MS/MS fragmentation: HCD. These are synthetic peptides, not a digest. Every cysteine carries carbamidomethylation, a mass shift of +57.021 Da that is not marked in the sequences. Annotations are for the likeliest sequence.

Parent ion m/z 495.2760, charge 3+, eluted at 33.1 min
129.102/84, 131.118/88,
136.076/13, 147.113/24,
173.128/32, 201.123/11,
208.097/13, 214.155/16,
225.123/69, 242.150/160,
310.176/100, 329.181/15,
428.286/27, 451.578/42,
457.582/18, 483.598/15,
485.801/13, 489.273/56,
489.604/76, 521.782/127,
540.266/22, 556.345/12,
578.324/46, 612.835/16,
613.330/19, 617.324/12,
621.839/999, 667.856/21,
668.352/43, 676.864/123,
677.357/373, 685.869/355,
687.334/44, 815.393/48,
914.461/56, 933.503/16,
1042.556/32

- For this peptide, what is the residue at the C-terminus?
  It is lysine (K).

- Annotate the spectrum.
  147.113: y1, 310.176: y2, 540.266: y4, 687.334: y5, 815.393: y6, 914.461: y7, 1042.556: y8, 521.782: y8²⁺, 578.324: y9²⁺, 621.839: y10²⁺, 685.869: y11²⁺, 457.582: y11³⁺, 242.150: b2, 329.181: b3, 129.102: y1-H2O, 612.835: y10-H2O²⁺, 613.330: y10-NH3²⁺, 676.864: y11-H2O²⁺, 677.357: y11-NH3²⁺, 225.123: b2-NH3, 214.155: a2, 489.273: precursor-H2O³⁺, 489.604: precursor-NH3³⁺, 173.128: int(SI-CO), 201.123: int(SI), 428.286: int(SIKV), 136.076: Imm-Y

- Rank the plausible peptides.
  IQSIKVQFTEYK [near certain, 99%]